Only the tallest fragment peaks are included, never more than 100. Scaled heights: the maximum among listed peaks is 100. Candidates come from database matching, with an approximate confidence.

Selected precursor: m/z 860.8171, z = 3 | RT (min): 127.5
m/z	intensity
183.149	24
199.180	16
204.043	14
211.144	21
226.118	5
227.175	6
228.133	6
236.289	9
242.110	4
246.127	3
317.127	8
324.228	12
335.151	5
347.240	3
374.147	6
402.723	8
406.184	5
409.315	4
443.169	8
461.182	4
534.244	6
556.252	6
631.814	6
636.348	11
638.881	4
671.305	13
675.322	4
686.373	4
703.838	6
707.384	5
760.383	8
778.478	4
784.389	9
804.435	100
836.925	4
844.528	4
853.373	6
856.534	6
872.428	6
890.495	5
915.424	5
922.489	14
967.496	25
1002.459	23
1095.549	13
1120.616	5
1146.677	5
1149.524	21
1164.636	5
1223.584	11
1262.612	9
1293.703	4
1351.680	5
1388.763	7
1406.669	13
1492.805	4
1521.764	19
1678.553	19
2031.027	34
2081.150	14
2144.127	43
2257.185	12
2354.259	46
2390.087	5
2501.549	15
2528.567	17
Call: LLPLLTSALHGLQQQYPAFSGVAR
Reliability: 0.90
Close rivals: -
PTMs: none
Formula: C119H190N32O32
Calculated monoisotopic mass: 2579.4224 Da
Peak identities: int. LP-CO = 183.149 | a2 = 199.180 | int. LP = 211.144 | b2 = 227.175 | int. GVA = 228.133 | b3 = 324.228 | y8²⁺ = 402.723 | y6 = 636.348 | y7 = 707.384 | y8 = 804.435 | y9 = 967.496 | y10 = 1095.549 | y21-NH3²⁺ = 1120.616 | y12 = 1351.680 | y14 = 1521.764 | y19 = 2031.027 | y20 = 2144.127 | y21 = 2257.185 | y22 = 2354.259

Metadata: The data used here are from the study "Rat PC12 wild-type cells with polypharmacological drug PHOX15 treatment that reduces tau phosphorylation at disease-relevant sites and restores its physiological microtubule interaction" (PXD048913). In terms of species, the sample is from Rattus norvegicus. Digestion: trypsin. Instrument for these spectra: Q Exactive.